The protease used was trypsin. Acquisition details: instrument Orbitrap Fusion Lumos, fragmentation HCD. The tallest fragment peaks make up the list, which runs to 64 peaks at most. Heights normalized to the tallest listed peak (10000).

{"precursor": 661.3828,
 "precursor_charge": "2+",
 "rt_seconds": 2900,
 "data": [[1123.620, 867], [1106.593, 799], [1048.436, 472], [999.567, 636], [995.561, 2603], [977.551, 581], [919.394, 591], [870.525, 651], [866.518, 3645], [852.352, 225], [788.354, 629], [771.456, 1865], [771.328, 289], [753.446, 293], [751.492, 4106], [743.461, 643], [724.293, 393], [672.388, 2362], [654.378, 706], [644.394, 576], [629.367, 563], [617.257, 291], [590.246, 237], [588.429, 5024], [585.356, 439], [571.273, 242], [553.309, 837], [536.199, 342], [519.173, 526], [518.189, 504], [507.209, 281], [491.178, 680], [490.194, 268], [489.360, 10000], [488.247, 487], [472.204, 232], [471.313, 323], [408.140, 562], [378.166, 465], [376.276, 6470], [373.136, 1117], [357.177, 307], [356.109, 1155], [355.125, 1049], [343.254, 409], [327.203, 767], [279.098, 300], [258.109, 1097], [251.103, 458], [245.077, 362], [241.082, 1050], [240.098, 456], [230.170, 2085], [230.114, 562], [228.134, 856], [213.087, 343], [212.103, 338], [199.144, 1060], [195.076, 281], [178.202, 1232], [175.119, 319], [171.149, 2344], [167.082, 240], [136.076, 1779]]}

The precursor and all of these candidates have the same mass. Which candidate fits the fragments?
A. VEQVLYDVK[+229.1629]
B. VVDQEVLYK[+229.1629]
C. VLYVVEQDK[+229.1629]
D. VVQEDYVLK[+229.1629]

D, sequence VVQEDYVLK[+229.1629]. The number of matched b and y ions is 4 for A, 5 for B, 1 for C and 10 for D.

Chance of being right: 0.99
Peaks accounted for: [(376.276, "y1"), (489.360, "y2"), (588.429, "y3"), (751.492, "y4"), (866.518, "y5"), (995.561, "y6"), (1123.620, "y7"), (199.144, "b2"), (327.203, "b3"), (571.273, "b5"), (977.551, "y6-H2O"), (1106.593, "y7-NH3"), (553.309, "y7-H2O++"), (171.149, "a2"), (228.134, "VQ internal"), (230.114, "QE-CO internal"), (240.098, "QE-H2O internal"), (245.077, "ED internal"), (251.103, "DY-CO internal"), (258.109, "QE internal"), (279.098, "DY internal"), (355.125, "QED-H2O internal"), (357.177, "VQE internal"), (373.136, "QED internal"), (378.166, "DYV internal"), (408.140, "EDY internal"), (472.204, "VQED internal"), (507.209, "EDYV internal"), (536.199, "QEDY internal"), (136.076, "imm(Y)"), (230.170, "whole tag")]